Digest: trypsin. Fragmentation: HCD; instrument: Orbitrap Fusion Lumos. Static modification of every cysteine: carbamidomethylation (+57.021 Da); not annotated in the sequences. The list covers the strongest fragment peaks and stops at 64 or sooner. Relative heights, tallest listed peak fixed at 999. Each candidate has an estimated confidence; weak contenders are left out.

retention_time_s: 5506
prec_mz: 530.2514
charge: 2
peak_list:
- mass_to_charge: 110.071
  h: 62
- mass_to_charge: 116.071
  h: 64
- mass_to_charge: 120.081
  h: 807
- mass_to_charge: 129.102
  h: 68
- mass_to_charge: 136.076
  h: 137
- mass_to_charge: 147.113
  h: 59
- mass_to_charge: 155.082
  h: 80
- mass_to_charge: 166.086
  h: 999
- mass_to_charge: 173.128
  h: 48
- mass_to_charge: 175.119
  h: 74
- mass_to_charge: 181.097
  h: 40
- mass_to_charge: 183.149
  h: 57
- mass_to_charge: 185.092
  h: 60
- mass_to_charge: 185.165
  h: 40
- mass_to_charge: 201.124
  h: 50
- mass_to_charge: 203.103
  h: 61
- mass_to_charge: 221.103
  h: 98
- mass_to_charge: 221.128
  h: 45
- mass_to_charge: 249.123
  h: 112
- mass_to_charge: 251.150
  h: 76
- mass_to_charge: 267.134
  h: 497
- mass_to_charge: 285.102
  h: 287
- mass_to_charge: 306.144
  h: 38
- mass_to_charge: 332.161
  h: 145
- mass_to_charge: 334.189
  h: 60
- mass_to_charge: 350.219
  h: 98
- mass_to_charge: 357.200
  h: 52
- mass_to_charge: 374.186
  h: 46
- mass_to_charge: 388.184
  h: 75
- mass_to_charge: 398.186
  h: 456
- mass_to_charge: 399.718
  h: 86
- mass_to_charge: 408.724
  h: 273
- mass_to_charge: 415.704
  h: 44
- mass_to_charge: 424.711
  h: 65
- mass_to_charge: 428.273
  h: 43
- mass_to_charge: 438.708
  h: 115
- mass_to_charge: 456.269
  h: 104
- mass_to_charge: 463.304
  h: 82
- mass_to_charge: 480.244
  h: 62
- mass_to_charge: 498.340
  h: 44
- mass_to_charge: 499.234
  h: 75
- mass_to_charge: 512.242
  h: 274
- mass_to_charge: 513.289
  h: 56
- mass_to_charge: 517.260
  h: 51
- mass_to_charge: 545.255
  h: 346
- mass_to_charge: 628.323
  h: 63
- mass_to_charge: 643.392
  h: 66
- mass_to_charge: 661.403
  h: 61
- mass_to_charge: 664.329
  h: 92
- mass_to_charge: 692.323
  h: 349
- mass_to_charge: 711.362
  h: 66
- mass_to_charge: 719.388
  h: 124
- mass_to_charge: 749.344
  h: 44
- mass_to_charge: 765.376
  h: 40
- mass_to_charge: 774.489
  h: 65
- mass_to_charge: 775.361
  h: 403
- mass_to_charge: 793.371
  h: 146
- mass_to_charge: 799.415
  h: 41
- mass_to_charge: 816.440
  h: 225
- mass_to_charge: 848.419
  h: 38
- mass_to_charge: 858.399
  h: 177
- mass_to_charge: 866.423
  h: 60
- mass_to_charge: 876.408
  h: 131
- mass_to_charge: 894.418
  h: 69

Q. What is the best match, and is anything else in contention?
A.
  M(+15.99)HIFFTTF (prob. 0.95)

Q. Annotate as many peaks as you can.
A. 166.086 [y1]; 120.081 [Imm-F]; 267.134 [y2]; 398.186 [b3]; 775.361 [b6-H2O]; 692.323 [b5]; 545.255 [b4]; 285.102 [b2]; 793.371 [b6]; 876.408 [b7-H2O]; 438.708 [b7-H2O++]; 249.123 [y2-H2O]; 221.103 [b2-CH4SO]; 664.329 [a5]; 251.150 [int HI]; 388.184 [b6-H2O++]; 894.418 [b7]; 628.323 [b5-CH4SO]; 110.071 [Imm-H]; 203.103 [int TT]; 866.423 [a7]; 185.092 [int TT-H2O]; 334.189 [b3-CH4SO]; 517.260 [a4]; 765.376 [a6]

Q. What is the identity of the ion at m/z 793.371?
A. At m/z 793.371 the ion is b6, which denotes the first 6 residues (MHIFFT), charge 1+.

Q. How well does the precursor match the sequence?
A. The m/z should be 530.2520 in theory, so the error is -1.2 ppm.